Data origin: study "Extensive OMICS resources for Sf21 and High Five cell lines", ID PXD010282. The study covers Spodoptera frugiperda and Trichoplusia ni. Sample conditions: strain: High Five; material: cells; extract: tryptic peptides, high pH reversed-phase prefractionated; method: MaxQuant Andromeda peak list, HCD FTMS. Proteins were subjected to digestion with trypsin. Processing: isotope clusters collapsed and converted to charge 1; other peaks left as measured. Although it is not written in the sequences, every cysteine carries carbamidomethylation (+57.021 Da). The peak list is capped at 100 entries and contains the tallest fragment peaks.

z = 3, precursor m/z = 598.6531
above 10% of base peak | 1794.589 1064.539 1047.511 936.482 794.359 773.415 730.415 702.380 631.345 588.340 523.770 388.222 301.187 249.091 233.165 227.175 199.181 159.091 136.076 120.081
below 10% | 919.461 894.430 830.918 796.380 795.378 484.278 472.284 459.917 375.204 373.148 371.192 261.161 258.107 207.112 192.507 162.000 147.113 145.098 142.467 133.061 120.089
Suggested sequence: LLEQFVQYANSLSGPK [99%]
Mods: none
Elemental formula: C82H128N20O25
Theoretical neutral mass: 1792.9359 Da
Error: +0.8 ppm
Measured neutral mass: 1792.937 Da
Order not shown by the fragments: E3-Q4, S11-L12, G14-P15
Peaks accounted for:
| m/z | ion |
|---|---|
| 936.482 | y9 |
| 702.380 | y7 |
| 136.076 | Y immonium |
| 773.415 | y8 |
| 120.081 | F immonium |
| 1064.539 | y10 |
| 631.345 | b5 |
| 199.181 | a2 |
| 388.222 | y4 |
| 588.340 | y6 |
| 1047.511 | y10-NH3 |
| 301.187 | y3 |
| 227.175 | b2 |
| 730.415 | b6 |
| 523.770 | y10-H2O++ |
| 919.461 | y9-NH3 |
| 484.278 | b4 |
| 375.204 | int. QFV |
| 258.107 | int. EQ |
| 371.192 | y4-NH3 |
| 147.113 | y1 |